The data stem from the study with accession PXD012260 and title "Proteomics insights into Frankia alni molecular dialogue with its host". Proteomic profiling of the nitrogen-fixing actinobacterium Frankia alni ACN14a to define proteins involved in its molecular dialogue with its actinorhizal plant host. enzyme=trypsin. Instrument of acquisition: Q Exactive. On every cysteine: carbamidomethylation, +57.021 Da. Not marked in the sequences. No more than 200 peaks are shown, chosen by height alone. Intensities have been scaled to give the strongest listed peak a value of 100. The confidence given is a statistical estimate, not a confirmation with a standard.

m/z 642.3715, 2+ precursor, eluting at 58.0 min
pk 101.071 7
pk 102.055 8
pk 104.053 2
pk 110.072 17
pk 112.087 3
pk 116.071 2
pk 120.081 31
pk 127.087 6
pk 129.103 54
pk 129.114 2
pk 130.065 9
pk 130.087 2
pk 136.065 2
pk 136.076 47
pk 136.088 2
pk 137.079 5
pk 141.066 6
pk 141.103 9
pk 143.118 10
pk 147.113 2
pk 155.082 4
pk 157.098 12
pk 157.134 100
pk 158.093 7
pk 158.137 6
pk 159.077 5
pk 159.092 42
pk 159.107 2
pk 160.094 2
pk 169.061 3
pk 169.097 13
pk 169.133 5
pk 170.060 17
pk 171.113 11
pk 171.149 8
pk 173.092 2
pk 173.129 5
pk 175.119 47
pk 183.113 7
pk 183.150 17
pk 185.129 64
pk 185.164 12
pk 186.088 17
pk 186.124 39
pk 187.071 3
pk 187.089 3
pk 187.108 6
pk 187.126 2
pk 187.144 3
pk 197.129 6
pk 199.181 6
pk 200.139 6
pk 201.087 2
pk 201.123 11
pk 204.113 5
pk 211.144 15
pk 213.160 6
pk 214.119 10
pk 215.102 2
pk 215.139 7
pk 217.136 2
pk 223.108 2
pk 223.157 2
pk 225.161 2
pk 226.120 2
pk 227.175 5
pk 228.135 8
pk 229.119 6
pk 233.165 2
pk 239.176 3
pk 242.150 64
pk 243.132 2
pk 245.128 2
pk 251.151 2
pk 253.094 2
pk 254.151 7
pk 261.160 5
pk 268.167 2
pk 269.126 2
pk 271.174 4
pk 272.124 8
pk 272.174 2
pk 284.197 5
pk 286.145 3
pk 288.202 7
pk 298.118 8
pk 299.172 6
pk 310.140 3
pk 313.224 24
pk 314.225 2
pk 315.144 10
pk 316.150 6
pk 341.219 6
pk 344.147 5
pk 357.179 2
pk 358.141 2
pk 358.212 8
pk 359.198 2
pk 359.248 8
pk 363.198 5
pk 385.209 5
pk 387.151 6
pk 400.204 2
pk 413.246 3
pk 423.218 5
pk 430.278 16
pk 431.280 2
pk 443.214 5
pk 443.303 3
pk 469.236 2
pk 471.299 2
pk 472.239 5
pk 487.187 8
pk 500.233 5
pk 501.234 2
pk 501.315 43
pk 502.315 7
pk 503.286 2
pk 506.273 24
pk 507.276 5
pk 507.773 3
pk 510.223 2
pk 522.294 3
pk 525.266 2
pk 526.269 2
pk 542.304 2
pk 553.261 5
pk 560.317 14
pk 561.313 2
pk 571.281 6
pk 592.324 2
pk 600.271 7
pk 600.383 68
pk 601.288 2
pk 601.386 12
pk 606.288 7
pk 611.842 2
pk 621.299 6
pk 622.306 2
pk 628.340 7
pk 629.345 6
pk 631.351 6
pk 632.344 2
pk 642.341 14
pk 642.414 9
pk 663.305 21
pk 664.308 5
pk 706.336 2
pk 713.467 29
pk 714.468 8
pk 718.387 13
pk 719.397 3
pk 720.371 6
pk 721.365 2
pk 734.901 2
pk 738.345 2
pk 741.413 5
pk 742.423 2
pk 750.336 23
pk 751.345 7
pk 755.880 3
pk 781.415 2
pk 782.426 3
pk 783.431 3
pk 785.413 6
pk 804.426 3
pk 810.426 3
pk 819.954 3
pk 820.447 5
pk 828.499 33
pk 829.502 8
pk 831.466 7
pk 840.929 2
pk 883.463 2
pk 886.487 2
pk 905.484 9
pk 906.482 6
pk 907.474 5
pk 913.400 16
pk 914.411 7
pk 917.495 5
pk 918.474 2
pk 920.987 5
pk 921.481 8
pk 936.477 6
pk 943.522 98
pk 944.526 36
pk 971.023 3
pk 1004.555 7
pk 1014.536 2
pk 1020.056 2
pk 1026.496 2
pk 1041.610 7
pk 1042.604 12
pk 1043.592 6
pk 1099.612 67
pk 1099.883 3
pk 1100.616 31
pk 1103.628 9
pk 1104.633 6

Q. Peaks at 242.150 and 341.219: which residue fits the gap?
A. Here the gap is 99.069, a match for valine (V) with its residue mass of 99.068.

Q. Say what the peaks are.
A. 175.12 (y1), 288.20 (y2), 430.28 (y4), 501.32 (y5), 600.38 (y6), 713.47 (y7), 828.50 (y8), 943.52 (y9), 1099.61 (y11), 185.13 (b2), 242.15 (b3), 341.22 (b4), 783.43 (b8), 158.09 (y1-NH3), 271.17 (y2-NH3), 553.26 (b6-H2O), 157.13 (a2), 313.22 (a4), 129.10 (int(GV-CO)), 143.12 (int(LG-CO)), 157.10 (int(GV)), 171.11 (int(LG)), 185.16 (int(IV-CO)), 187.11 (int(VD-CO)), 201.12 (int(DI-CO)), 213.16 (int(IV)), 214.12 (int(AAA)), 215.10 (int(VD)), 229.12 (int(DI)), 272.12 (int(GVD)), 284.20 (int(IVA)), 344.15 (int(DDI)), 385.21 (int(LGVD)), 387.15 (int(GVDD)), 443.21 (int(VDDI)), 112.09 (imm. R-NH3), 129.11 (imm. R), 158.14 (a2 13C), 314.23 (a4 13C), 431.28 (y4 13C), 502.32 (y5 13C), 601.39 (y6 13C), 714.47 (y7 13C), 829.50 (y8 13C), 944.53 (y9 13C), 1100.62 (y11 13C)

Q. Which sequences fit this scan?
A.
* ALGVDDIVAAALR [99%]
Apparently also in the isolation window: ANLEPIFLLYSGGGETSR, charge 3, m/z 642.00; its peaks: 186.09 (b2), 299.17 (b3), 363.20 (y3), 525.27 (b5), 606.29 (y6), 663.31 (y7), 750.34 (y8), 913.40 (y9)